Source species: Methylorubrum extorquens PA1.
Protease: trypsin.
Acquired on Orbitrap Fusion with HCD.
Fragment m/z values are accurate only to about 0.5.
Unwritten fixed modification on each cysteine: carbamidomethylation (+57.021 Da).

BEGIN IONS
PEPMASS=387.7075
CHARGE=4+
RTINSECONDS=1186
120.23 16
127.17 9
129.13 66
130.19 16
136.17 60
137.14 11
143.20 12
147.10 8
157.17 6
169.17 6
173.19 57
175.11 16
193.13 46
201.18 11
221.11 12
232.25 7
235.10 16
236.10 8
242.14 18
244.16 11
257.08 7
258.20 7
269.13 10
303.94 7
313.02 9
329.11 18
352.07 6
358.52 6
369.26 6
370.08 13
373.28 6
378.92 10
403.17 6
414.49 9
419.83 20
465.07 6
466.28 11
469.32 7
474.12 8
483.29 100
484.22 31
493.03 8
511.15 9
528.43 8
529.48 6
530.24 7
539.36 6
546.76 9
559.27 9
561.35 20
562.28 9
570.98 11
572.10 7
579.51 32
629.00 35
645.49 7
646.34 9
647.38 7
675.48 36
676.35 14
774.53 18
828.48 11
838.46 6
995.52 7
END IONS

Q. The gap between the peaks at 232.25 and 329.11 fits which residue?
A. Gap 96.86: proline (P), residue mass 97.05.

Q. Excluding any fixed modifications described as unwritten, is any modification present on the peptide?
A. No.

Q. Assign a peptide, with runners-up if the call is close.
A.
* AGYVFRNEKPGPGR, probability 0.99

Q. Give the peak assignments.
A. 120.23 -> F immonium; 129.13 -> b2; 136.17 -> Y immonium; 157.17 -> y1-18; 175.11 -> y1; 232.25 -> y2; 329.11 -> y3; 369.26 -> y4-17; 373.28 -> b4-18; 419.83 -> y11^3; 466.28 -> y5-17; 469.32 -> b8^2; 474.12 -> y12^3; 483.29 -> y5; 484.22 -> y5+i; 493.03 -> y13^3; 579.51 -> y10^2; 629.00 -> y11^2

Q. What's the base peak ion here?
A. m/z 483.29: y5, the last 5 residues (PGPGR), charge 1+.

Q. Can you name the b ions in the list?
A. b2 and b8.

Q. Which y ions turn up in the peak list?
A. y1, y2, y3, y5, y10, y11, y12 and y13.